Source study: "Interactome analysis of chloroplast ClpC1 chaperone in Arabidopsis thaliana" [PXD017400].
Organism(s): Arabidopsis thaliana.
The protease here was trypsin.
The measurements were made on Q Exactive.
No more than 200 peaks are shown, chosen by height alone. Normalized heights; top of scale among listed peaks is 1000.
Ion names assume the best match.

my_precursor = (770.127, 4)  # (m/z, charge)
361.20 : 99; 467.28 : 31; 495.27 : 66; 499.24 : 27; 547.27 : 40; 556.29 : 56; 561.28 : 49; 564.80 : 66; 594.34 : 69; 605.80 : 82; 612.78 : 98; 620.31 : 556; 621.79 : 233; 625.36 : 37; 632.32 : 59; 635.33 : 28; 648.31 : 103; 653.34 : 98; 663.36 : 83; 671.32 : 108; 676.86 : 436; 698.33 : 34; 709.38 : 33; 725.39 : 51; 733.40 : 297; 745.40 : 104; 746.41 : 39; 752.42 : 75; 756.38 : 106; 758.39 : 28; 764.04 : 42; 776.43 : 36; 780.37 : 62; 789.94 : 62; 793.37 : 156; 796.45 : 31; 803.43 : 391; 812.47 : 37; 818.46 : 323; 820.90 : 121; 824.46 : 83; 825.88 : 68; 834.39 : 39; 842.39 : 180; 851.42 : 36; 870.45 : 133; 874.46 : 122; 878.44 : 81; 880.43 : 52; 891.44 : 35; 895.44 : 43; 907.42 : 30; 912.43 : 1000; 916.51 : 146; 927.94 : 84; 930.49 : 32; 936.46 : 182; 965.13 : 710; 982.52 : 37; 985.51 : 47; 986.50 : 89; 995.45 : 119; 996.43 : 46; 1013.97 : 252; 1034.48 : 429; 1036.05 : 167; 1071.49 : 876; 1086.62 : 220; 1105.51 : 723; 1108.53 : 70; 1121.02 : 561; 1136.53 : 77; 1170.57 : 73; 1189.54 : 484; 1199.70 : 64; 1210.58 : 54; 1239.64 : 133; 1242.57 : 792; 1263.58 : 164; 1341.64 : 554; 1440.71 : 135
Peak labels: y2 +WR (361.20), y4 +AE (561.28), y5 +A (632.32), y6 +L (745.40), y8 +C[+57.0215]E (1034.48), y9 +A (1105.51), y10 +H (1242.57), y10++ (621.79), y11 +V (1341.64), y11++ (671.32), y12 +V (1440.71), y13++ +A (756.38), y14++ +E (820.90), y16++ +DV (927.94), y18++ +GD (1013.97), y19++ +N[+0.9840] (1071.49), y20++ +V (1121.02), y21++ +H (1189.54), y21+++ (793.37), y22+++ +F (842.39), y24+++ +PI (912.43), y26+++ +SA (965.13), y10-H2O++ (612.78), internal-PIFH (495.27), internal-PIFHV (594.34)
Hits: {"ALSAPIFHVN[+0.9840]GDDVEAVVHAC[+57.0215]ELAAEWR": "98%"}
Mods: deamidation on N10 and carbamidomethylation on C21
Formula: C136H205N37O43S
Monoisotopic mass: 3076.4713 Da
Matched intensity: 59%
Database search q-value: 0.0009
Precursor neutral mass: 3076.479 Da